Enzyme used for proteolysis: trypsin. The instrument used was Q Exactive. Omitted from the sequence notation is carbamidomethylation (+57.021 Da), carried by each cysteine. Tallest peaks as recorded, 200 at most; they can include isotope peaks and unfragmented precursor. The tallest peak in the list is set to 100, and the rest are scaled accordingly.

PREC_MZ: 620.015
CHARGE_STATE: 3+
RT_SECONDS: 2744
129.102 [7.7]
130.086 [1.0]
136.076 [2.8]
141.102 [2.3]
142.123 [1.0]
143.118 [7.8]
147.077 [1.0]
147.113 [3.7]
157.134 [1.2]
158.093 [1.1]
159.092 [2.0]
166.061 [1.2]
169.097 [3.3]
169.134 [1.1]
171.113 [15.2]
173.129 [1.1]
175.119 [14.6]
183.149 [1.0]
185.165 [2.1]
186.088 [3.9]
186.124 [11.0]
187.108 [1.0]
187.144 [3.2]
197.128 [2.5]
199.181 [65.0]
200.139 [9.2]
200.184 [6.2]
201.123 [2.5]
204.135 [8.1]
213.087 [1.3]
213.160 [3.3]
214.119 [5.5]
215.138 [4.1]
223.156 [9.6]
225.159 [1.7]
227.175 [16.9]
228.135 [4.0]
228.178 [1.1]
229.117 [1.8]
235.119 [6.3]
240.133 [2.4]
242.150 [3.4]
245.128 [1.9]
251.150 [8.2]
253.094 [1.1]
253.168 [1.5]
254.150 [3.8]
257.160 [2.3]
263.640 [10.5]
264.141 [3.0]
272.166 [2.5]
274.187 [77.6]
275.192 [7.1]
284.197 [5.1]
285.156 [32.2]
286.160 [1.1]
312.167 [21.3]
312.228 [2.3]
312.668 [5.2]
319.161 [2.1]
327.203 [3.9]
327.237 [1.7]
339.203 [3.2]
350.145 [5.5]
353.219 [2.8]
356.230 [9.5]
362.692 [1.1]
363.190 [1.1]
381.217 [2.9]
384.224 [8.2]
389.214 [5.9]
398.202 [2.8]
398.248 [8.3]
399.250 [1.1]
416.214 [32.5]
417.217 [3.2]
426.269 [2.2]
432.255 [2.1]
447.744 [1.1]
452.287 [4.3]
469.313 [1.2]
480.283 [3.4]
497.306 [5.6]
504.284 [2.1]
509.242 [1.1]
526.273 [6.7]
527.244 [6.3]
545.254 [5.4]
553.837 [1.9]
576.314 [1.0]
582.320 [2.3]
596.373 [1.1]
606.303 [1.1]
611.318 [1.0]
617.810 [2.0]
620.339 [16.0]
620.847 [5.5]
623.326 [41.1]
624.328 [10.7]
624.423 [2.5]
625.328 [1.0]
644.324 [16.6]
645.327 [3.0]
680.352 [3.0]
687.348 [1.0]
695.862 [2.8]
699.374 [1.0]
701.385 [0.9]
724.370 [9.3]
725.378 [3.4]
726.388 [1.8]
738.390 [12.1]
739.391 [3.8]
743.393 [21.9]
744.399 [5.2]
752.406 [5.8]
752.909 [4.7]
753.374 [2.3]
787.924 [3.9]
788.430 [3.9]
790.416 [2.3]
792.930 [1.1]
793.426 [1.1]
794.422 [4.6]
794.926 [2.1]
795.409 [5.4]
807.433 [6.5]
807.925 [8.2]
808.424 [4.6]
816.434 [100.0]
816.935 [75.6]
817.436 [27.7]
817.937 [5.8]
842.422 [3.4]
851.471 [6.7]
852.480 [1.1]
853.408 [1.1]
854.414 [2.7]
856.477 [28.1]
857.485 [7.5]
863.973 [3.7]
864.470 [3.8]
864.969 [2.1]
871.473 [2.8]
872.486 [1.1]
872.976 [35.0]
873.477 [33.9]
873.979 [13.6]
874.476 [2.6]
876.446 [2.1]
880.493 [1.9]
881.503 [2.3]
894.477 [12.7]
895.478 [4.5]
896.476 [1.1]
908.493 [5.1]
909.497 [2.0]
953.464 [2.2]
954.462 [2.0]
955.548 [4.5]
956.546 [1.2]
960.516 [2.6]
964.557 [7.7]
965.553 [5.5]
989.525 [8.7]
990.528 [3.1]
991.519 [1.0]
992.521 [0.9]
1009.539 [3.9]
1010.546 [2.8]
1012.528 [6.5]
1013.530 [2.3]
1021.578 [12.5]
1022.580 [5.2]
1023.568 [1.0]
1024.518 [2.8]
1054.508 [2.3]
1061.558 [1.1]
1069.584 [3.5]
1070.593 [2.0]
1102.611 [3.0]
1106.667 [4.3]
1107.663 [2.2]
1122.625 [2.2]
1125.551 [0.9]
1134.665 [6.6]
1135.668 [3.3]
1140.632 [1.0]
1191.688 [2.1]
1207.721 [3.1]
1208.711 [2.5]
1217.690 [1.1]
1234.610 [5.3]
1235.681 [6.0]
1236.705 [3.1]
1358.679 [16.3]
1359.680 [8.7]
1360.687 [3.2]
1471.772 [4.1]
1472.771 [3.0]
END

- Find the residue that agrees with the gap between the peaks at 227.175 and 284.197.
  Between the peaks lies a gap of 57.022, matching glycine (G), for which the residue mass is 57.021.

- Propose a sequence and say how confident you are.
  {"ILGALRPAGDGLTPHDVR": "99%"}

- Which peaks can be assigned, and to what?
  816.434 y16(2+) | 274.187 y2 | 816.935 y16(2+) isotope | 199.181 a2 | 623.326 y5 | 872.976 y17(2+) | 873.477 y17(2+) isotope | 817.436 y16(2+) 2nd isotope | 743.393 y14-18(2+) | 312.167 y5(2+) | 227.175 b2 | 171.113 internal LG | 175.119 y1 | 873.979 y17(2+) 2nd isotope | 894.477 y8 | 1021.578 b11 | 624.328 y5 isotope | 263.640 y4(2+) | 724.370 y6 | 398.248 internal GALR | 807.925 y16-17(2+) | 143.118 internal LG-28 | 964.557 b10 | 275.192 y2 isotope | 526.273 y4 | 1134.665 b12 | 807.433 y16-18(2+) | 235.119 internal PH | 200.184 a2 isotope | 389.214 y3 | 752.406 y14(2+) | 817.937 y16(2+) 3rd isotope | 965.553 b10 isotope | 350.145 internal PHD | 1234.610 y12 | 1022.580 b11 isotope | 312.668 y5(2+) isotope | 284.197 b3 | 752.909 y14(2+) isotope | 808.424 y16-17(2+) isotope | 895.478 y8 isotope | 1106.667 a12 | 215.138 internal LT | 788.430 y15(2+) isotope | 787.924 y15(2+) | 864.470 y17-18(2+) isotope | 863.973 y17-18(2+) | 242.150 internal LGA | 725.378 y6 isotope | 1135.668 b12 isotope | 169.097 internal PA | 187.144 internal LT-28 | 264.141 y4(2+) isotope | 695.862 y13(2+) | 874.476 y17(2+) 3rd isotope | 624.423 b6 | 197.128 internal LT-18 | 582.320 y17(3+) | 257.160 y2-17 | 141.102 internal PA-28 | 1107.663 a12 isotope | 864.969 y17-18(2+) 2nd isotope | 617.810 y12(2+) | 792.930 b16(2+) | 228.178 b2 isotope | 447.744 y8(2+) | 509.242 y4-17 | 253.094 internal HD | 793.426 b16(2+) isotope | 158.093 y1-17 | 1217.690 b13-18 | 606.303 y5-17 | 896.476 y8 2nd isotope | 362.692 y6(2+) | 399.250 internal GALR isotope | 687.348 y13-17(2+) | 625.328 y5 2nd isotope